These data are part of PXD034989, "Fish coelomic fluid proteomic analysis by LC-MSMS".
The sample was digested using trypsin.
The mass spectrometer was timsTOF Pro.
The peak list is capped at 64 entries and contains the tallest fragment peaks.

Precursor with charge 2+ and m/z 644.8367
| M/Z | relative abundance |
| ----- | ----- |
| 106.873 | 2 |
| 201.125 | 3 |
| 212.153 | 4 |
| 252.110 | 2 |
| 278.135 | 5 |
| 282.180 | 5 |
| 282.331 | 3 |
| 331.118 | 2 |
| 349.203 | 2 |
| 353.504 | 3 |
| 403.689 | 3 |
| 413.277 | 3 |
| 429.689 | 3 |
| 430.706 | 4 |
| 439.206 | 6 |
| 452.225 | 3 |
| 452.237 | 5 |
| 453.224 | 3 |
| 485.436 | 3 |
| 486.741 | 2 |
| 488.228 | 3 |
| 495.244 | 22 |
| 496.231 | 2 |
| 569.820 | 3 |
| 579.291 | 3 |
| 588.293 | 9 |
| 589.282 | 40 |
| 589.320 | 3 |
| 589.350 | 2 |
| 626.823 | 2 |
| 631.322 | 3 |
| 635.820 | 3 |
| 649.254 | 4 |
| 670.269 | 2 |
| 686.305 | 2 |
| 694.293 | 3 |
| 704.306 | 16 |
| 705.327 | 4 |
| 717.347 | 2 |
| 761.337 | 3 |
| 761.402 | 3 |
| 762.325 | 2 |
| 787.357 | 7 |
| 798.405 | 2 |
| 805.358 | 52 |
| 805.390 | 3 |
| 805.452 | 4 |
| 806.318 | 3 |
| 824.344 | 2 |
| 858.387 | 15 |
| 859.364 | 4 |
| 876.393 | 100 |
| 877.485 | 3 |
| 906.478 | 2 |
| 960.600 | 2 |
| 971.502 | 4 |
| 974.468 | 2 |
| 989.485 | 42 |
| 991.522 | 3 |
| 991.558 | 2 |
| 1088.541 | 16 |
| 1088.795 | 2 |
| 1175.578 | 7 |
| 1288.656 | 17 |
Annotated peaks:
| m/z | ion |
|---|---|
| 452.23 | y3 +NYR |
| 589.28 | y4 +H |
| 704.31 | y5 +D |
| 805.36 | y6 +T |
| 876.39 | y7 +A |
| 989.49 | y8 +I |
| 495.24 | y8++ |
| 1088.54 | y9 +V |
| 1175.58 | y10 +S |
| 588.29 | y10++ |
| 201.13 | b2 +LS |
| 413.28 | b4 +VI |
| 686.31 | y5-H2O |
| 787.36 | y6-H2O |
| 858.39 | y7-H2O |
| 859.36 | y7-NH3 |
| 429.69 | y7-H2O++ |
| 579.29 | y10-H2O++ |
| 282.18 | b3-H2O |
| 635.82 | prec-H2O++ |
| 1288.66 | prec |
| 252.11 | int. HN |
Assignment: LSVIATDHNYR
Reliability: firm
Modified residues: none
Elemental formula: C56H89N17O18
Precursor error: +1.3 ppm
Matched intensity: 76%
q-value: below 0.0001
Precursor neutral mass: 1287.659 Da
Order not shown by the fragments: N9-R11